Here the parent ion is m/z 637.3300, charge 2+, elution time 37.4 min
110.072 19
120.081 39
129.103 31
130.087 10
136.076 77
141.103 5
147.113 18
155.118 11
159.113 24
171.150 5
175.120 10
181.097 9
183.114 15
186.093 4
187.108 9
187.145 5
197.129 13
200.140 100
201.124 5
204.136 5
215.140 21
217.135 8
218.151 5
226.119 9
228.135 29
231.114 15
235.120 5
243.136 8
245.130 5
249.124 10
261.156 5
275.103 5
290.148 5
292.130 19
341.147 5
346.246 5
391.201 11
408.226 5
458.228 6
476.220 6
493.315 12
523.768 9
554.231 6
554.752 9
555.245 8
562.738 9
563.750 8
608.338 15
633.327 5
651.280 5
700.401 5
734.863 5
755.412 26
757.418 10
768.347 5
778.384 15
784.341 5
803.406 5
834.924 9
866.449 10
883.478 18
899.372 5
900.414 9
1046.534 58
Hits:
* NIYQFDFKAK	fairly confident, 90%
Chemical formula: C61H88N14O16 | Precursor mass error: -3.8 ppm | From protein: Inositol polyphosphate-5-phosphatase A (INPP5A, Q14642) | Position in protein: 116-125 | Measured neutral mass: 1272.645 Da
Fragment ions: 120.081 -> immonium F, 129.103 -> y1-H2O, 130.087 -> y1-NH3, 136.076 -> immonium Y, 147.113 -> y1, 200.140 -> a2, 201.124 -> y2-NH3, 218.151 -> y2, 228.135 -> b2, 292.130 -> int. YQ, 346.246 -> y3, 391.201 -> b3, 493.315 -> y4, 523.768 -> y8(2+), 608.338 -> y5, 755.412 -> y6, 866.449 -> y7-NH3, 883.478 -> y7, 1046.534 -> y8

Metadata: The sample under study is from Homo sapiens. The peptides result from digestion with trypsin. Method used for fragmentation: HCD.